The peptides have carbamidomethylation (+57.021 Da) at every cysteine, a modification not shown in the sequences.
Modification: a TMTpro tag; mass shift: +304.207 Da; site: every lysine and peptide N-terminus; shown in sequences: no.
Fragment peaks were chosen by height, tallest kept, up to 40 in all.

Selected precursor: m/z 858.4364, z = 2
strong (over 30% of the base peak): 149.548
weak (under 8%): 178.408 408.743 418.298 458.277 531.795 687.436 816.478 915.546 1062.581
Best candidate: LPTAEVM(ox)FCTLN
Estimated probability: 90%
Mods: oxidation on M7 | Elemental formula: C69[13C]7H123N15[15N]2O23S2 | Precursor mass error: -0.7 ppm | Explained intensity: 11% | Backbone bonds with an ion: 5 of 11 | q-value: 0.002 | From protein: PDZ domain-containing protein GIPC1 (GIPC1, O14908) | Position in protein: 92-103 | Organism: Homo sapiens
Interpreted peaks: b1 at 418.298; b4 at 687.436; b5 at 816.478; b6 at 915.546; b7 at 1062.581

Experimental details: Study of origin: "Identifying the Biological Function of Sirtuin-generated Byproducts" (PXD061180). The origin of the sample is Homo sapiens. Recorded for this sample: strain: HCT116; material: cell lysate; extract: soluble fraction after 48-58 °C heat gradient; multiplexed treatments: water control, O-acetyl-ADP-ribose, ADP-ribose, nicotinamide, NAD, AMP (1 mM each). The digest was prepared with trypsin. Mass spectrometer Orbitrap Fusion Lumos, fragmentation HCD.